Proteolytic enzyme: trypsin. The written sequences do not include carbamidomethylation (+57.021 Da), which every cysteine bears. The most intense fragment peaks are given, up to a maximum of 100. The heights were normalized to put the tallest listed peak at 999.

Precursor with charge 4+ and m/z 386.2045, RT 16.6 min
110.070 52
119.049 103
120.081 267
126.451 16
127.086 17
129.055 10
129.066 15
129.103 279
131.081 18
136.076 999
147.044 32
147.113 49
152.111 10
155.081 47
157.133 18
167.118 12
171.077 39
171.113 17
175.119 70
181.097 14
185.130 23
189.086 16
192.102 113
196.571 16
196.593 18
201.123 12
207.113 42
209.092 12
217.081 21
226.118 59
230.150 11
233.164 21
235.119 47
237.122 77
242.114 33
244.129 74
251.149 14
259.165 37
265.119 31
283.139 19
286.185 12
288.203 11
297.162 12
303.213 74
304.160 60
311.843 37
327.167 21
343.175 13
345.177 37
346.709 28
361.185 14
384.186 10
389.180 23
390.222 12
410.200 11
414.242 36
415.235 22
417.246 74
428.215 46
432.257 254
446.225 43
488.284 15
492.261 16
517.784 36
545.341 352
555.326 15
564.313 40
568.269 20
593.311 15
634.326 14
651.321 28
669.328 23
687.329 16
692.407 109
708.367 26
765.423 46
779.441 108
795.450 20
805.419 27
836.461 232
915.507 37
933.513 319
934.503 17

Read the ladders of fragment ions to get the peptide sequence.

The precursor ion at m/z 386.2045 carries charge 4+, so its neutral mass is 1540.789 Da.

y ladder from the C-terminus, baseline water + proton = 19.018:
y1 147.113: +128.095 = K
y2 303.213: +156.100 = R
y3 432.257: +129.044 = E
y4 545.341: +113.084 = L/I
y5 692.407: +147.066 = F
y6 779.441: +87.034 = S
y7 836.461: +57.020 = G
y8 933.513: +97.052 = P
Gap from the last y ion to MH+: 608.28 = a gap, not read here

Partial sequence: [608.28]PGSFLERK. I and L are not distinguished.

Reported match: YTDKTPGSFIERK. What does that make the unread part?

608.28: YTDKT, 608.281 by calculation
Calculated mass 1540.789 Da; observed 1540.789 Da.

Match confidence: secure, 99%
Ions assigned:
136.076,immonium Y
545.341,y4
933.513,y8
129.103,y1-H2O
120.081,immonium F
432.257,y3
836.461,y7
692.407,y5
779.441,y6
237.122,a2
244.129,int(DK)
303.213,y2
147.113,y1
155.081,int(PG)
446.225,int(TDKT)
915.507,y8-H2O
311.843,y8^3
345.177,int(TDK)
414.242,y3-H2O
517.784,y9^2
242.114,int(PGS)
265.119,b2
346.709,y5^2
389.180,int(PGSF)
415.235,y3-NH3
327.167,int(TDK-H2O)
217.081,int(TD)
127.086,int(PG-CO)
189.086,int(TD-CO)
286.185,y2-NH3
390.222,y6^2
230.150,int(KT)
152.111,y2^2